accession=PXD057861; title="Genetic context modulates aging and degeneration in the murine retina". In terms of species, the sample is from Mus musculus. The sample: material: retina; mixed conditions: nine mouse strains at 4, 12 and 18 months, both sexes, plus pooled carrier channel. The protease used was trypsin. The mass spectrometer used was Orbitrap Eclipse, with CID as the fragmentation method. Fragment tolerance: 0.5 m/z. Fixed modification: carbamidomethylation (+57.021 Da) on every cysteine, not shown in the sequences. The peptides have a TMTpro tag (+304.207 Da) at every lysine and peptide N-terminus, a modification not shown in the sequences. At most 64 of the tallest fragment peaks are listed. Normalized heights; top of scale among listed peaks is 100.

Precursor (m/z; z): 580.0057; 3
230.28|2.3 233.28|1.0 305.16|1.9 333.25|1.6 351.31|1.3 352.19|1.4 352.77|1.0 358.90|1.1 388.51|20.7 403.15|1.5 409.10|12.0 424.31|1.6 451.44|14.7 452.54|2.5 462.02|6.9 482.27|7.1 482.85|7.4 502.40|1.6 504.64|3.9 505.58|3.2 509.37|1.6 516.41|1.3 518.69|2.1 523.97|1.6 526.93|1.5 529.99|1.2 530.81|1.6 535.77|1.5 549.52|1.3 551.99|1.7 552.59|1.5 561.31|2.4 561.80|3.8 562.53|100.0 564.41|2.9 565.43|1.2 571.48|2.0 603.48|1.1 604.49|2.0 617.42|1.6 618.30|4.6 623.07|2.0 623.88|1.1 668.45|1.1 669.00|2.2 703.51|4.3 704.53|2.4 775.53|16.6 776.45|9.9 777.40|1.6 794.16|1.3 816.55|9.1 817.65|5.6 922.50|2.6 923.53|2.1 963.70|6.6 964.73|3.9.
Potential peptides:
  WIVLFPEGGFLR (99%)
Mods: only the fixed ones | Formula: C80[13C]7H129N17[15N]2O18 | Monoisotopic mass: 1736.9939 Da | Precursor mass error: +0.8 ppm | Explained intensity: 33% | Source protein: Acyl-CoA:lysophosphatidylglycerol acyltransferase 1 (Lpgat1, Q91YX5) | Protein's organism: Mus musculus
Fragment matches:
m/z 388.51: y7²⁺
m/z 409.10: b4²⁺
m/z 462.02: y8²⁺
m/z 703.51: b3
m/z 704.53: b3 13C
m/z 775.53: y7
m/z 776.45: y7 13C
m/z 816.55: b4
m/z 817.65: b4 13C
m/z 922.50: y8
m/z 963.70: b5
m/z 964.73: b5 13C